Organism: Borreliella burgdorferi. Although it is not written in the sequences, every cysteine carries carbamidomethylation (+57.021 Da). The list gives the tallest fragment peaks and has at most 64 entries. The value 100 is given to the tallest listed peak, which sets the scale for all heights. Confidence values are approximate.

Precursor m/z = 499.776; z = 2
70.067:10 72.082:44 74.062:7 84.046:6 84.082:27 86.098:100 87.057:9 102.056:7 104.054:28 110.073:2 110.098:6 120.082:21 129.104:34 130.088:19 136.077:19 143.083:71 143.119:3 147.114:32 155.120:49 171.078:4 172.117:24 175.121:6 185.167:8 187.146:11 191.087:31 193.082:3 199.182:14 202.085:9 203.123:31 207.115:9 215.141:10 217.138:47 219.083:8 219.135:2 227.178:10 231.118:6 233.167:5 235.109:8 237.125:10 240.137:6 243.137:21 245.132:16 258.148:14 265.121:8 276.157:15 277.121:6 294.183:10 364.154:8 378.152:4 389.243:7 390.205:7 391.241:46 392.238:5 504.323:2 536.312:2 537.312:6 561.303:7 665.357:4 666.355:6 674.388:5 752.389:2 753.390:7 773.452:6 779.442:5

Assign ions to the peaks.
immonium V = 72.08 | immonium K-NH3 = 84.08 | immonium M = 104.05 | immonium F = 120.08 | y1-H2O = 129.10 | y1-NH3 = 130.09 | y1 = 147.11 | y2 = 294.18 | y5 = 537.31 | b5 = 561.30

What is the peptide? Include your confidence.
KM(+15.99)SVVGSFK (confidence 0.99)

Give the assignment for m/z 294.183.
mz=294.183; ion=y2; description=the last 2 residues (FK), charge 1+